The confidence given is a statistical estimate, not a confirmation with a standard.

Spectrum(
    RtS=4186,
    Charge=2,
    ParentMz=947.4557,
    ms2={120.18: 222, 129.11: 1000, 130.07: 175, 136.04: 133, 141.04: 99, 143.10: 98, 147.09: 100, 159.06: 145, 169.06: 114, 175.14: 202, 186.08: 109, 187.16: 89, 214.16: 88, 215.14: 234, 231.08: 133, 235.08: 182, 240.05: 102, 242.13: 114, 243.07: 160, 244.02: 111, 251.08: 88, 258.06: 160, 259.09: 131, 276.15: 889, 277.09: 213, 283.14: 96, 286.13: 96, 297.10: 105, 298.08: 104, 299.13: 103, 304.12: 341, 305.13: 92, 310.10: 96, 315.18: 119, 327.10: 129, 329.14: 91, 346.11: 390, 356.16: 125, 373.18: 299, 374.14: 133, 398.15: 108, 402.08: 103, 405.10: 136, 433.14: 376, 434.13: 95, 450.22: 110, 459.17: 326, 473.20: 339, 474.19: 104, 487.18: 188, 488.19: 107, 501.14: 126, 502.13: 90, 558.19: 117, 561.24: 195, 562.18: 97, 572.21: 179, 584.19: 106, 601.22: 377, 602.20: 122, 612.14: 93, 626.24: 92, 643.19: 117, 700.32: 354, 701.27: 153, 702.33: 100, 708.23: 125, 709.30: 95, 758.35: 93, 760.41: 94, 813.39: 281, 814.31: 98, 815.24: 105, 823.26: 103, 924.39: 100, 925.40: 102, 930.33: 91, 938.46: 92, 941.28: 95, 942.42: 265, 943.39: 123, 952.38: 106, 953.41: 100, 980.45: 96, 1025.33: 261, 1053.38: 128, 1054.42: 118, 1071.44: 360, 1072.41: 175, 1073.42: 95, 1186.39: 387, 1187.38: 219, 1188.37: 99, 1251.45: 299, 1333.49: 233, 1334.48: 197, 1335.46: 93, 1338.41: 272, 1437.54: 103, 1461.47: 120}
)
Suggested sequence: [+57.0215]-VFEQFDEELVNNPTR
Probability: 0.75
Other possibilities: other, probability 0.25
Measured neutral mass: 1892.897 Da
Explained peaks:
ion	m/z
y1 +R	175.14
y3 +PT	373.18
y4 +N	487.18
y5 +N	601.22
y6 +V	700.32
y7 +L	813.39
y8 +E	942.42
y9 +E	1071.44
y10 +D	1186.39
y11 +F	1333.49
b2 +[+57.0215]-VF	304.12
b3 +E	433.14
b4 +Q	561.24
b5 +F	708.23
b6 +D	823.26
b7 +E	952.38
y2-H2O	258.06
y3-NH3	356.16
y5-NH3	584.19
y8-NH3	925.40
b2-H2O	286.13
a1	129.11
a3	405.10
y2 or a2	276.15
y8-H2O or a7	924.39
parent-H2O^2	938.46
b3 isotope	434.13
b4 isotope	562.18
y5 isotope	602.20
y6 isotope	701.27
y7 isotope	814.31
y8 isotope	943.39
y9 isotope	1072.41
y10 isotope	1187.38
y11 isotope	1334.48

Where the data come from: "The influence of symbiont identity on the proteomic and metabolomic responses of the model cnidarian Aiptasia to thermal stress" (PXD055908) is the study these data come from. Source species: Exaiptasia diaphana. Sample details: material: host tissue fraction (symbionts removed). Peptides were generated by digestion with trypsin. Which instrument and fragmentation? Orbitrap Fusion Lumos and HCD. The fragment scans are low resolution (about ±0.5 m/z).